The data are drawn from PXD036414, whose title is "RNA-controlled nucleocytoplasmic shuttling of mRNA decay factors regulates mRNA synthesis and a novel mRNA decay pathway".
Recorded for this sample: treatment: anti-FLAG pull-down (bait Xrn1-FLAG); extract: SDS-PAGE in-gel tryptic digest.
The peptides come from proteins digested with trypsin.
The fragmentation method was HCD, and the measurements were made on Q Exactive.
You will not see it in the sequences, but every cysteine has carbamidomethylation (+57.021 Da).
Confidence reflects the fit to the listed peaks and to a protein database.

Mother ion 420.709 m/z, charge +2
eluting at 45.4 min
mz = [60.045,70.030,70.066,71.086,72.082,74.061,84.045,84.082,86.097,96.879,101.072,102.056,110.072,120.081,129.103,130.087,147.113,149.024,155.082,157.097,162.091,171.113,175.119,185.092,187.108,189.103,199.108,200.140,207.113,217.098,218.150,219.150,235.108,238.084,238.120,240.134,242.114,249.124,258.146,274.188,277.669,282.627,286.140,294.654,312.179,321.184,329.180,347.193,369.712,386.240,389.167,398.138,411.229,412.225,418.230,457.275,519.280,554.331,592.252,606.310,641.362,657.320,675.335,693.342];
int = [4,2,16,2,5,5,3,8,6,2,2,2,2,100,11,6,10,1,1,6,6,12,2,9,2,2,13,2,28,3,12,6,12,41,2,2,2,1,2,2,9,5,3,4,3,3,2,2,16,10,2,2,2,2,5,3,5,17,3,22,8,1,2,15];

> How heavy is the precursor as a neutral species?
839.403 Da. Working: subtract the proton mass 1.00728 from the m/z, then multiply by 2.

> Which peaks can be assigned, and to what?
y1+ 147.11, y2+ 218.15, y3+ 347.19, y4+ 418.23, y5+ 519.28, y6+ 606.31, y7+ 693.34, b2+ 235.11, y1-H2O+ 129.10, y1-NH3+ 130.09, y2-H2O+ 200.14, y3-H2O+ 329.18, y6-H2O++ 294.65, y7-H2O+ 675.34, b2-H2O+ 217.10, a2+ 207.11, STAE internal 389.17, immonium S 60.05, immonium T 74.06, immonium E-H2O 84.05, immonium K-NH3 84.08, immonium E 102.06, immonium F 120.08

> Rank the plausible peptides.
FSSTAEAK
Posterior probability: 99%
Another precursor seems to contribute: TPSPAPAAK (2+), giving b2+ 199.11, b3+ 286.14, y4+ 386.24, y5+ 457.28, y6+ 554.33, y7+ 641.36